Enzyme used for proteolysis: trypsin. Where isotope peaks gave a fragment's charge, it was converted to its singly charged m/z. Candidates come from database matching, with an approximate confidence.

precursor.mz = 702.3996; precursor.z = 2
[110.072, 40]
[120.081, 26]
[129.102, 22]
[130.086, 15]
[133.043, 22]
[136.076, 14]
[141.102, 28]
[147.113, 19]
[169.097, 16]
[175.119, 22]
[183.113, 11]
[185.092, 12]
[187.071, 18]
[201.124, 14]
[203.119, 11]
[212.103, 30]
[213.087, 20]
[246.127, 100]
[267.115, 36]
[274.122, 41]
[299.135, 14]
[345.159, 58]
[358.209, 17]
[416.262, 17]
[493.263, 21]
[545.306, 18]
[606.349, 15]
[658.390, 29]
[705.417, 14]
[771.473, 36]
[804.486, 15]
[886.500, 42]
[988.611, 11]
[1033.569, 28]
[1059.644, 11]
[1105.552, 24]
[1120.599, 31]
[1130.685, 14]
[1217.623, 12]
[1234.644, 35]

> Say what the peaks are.
  129.102 y1-H2O+
  130.086 y1-NH3+
  133.043 a1+
  147.113 y1+
  246.127 a2+
  274.122 b2+
  345.159 b3+
  493.263 y5+
  606.349 y6+
  705.417 y7+
  804.486 y8+
  988.611 y10+
  1059.644 y11+
  1130.685 y12+

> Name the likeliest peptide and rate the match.
C[+57.0215]LAAAIVVITTSGK (high)